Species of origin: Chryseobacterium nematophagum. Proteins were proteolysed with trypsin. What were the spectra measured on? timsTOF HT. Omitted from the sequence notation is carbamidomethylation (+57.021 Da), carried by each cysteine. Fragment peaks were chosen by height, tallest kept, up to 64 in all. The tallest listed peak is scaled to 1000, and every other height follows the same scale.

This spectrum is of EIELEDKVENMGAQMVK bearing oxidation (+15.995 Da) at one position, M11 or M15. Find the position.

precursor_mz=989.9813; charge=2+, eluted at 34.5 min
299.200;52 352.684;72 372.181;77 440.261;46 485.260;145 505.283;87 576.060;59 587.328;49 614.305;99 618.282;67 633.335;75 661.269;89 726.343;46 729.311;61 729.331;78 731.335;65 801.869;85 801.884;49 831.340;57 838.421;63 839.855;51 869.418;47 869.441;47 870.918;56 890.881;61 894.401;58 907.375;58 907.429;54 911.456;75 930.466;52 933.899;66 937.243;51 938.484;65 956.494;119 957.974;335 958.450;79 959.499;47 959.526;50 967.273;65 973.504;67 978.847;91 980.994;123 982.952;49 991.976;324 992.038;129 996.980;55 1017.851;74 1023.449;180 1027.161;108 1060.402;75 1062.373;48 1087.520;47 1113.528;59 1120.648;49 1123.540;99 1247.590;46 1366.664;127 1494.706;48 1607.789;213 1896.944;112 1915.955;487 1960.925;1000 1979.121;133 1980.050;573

It is M11, and not M15, that fits y4 at 505.283, y6 at 633.335 and b14++ at 801.869. It sits on M11: EIELEDKVENM[+15.9949]GAQMVK.

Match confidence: 99%
Ions assigned:
505.283 y4
633.335 y6 +GA
894.401 y8 +NM[+15.9949]
1023.449 y9 +E
1494.706 y13
1607.789 y14 +L
372.181 b3 +EIE
485.260 b4 +L
614.305 b5 +E
729.331 b6 +D
956.494 b8 +KV
801.869 b14++
938.484 b8-H2O
957.974 p-CH4SO++